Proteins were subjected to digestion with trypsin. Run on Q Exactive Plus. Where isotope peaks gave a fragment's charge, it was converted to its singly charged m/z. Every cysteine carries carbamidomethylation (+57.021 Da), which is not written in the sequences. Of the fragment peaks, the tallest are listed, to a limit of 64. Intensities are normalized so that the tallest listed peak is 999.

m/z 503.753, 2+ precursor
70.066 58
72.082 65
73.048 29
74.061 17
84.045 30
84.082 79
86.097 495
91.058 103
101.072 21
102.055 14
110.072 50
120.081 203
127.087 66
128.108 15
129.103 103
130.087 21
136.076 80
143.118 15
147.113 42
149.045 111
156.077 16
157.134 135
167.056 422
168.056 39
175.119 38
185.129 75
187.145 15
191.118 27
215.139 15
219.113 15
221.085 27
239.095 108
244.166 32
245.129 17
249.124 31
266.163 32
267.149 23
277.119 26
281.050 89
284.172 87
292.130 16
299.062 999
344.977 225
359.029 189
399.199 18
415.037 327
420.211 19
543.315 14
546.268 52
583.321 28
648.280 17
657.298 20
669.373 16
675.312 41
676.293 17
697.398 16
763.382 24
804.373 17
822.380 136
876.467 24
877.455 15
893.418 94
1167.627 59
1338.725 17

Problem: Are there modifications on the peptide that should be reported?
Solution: No modifications to list.

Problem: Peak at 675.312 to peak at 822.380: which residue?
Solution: A gap of 147.068 fits phenylalanine (F), residue mass 147.068.

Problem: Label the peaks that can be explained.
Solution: imm E-H2O (84.045), imm K-NH3 (84.082), imm L/I (86.097), imm E (102.055), imm H (110.072), imm F (120.081), y1-H2O (129.103), y1-NH3 (130.087), y1 (147.113), a2 (157.134), b2 (185.129), y2-H2O (266.163), y2-NH3 (267.149), y2 (284.172), y3 (399.199), y4 (546.268), y5-H2O (657.298), y5 (675.312), y6-H2O (804.373), y6 (822.380), y7 (893.418)

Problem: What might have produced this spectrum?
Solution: LAFEFDHK (99%)

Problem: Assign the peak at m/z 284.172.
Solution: Peak at m/z 284.172, assigned y2: the last 2 residues (HK), charge 1+.

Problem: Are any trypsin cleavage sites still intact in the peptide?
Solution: Zero missed sites.

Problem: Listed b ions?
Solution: b2.